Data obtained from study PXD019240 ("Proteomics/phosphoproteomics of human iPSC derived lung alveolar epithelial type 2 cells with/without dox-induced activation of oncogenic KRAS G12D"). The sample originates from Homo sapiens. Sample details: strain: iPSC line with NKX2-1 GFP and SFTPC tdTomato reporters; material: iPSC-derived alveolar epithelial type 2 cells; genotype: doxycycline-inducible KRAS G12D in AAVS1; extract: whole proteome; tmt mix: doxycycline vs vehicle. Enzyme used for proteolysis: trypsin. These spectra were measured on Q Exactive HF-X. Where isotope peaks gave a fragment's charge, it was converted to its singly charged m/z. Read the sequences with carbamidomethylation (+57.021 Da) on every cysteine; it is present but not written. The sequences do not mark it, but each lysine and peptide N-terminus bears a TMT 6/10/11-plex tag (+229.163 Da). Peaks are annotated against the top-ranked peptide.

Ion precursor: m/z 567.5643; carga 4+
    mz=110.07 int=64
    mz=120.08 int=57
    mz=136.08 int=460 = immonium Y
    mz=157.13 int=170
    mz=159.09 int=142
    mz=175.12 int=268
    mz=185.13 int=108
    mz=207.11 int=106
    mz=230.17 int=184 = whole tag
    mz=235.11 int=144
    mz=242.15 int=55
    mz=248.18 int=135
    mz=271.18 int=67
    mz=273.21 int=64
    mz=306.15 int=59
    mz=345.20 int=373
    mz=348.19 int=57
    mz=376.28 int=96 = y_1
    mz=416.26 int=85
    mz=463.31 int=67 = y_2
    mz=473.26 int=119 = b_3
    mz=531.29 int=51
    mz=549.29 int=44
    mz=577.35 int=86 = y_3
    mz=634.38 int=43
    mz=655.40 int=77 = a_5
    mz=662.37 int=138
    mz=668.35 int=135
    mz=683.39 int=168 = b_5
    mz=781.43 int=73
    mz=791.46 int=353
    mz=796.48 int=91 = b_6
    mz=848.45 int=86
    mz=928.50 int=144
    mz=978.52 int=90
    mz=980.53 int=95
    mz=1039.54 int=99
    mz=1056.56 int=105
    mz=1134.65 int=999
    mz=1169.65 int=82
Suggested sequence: EGGPLLYEGISLTMNSK
How sure: 0.90
PTMs: only the fixed ones
Chemical formula: C95[13C]8H169N21[15N]2O31S
Monoisotopic mass: 2266.2285 Da
Bonds covered: 6 of 16
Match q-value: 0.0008
Order not shown by the fragments: E1-G3, P4-L5, Y7-M14